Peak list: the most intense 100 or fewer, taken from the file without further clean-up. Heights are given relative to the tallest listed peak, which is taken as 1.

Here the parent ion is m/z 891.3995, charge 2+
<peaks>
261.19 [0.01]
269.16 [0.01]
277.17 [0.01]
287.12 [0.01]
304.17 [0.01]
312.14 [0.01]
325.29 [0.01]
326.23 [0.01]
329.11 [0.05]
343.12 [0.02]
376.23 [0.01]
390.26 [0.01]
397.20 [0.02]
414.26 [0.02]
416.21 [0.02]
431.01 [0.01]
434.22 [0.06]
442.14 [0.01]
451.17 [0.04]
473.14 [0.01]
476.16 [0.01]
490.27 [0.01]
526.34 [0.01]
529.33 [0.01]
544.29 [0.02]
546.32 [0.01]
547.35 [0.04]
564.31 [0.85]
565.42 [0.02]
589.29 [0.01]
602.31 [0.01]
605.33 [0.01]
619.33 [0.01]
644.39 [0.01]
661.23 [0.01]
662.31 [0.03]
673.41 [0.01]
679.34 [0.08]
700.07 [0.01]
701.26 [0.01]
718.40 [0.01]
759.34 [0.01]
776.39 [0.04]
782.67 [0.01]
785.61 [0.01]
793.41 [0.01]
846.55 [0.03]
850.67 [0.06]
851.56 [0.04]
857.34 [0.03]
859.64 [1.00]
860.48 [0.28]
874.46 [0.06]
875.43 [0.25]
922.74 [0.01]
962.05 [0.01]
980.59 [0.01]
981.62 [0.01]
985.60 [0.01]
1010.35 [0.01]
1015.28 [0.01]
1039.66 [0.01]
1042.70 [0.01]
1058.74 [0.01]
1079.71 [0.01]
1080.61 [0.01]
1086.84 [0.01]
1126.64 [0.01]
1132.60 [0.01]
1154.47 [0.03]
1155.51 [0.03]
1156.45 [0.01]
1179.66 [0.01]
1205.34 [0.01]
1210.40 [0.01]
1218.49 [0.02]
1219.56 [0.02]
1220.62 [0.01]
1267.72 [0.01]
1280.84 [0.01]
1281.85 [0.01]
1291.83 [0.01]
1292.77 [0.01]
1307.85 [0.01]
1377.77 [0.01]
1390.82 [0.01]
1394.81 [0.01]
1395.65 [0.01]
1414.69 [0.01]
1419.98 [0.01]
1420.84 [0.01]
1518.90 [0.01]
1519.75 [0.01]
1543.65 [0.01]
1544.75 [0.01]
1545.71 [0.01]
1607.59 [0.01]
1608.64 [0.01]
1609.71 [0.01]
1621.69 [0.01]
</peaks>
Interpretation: unknown
Neutral mass: 1780.784 Da

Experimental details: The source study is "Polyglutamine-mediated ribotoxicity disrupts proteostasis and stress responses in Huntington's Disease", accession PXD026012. The study's record names Homo sapiens and Mus musculus. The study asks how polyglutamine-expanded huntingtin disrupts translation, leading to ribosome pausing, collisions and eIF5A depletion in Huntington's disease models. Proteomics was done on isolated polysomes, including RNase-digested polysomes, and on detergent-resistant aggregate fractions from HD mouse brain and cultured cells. Recorded for this sample: method: CID, ion trap MS/MS peak list (MaxQuant). Digestion protease: trypsin. Fragment masses are of low resolution, good to about 0.5 m/z.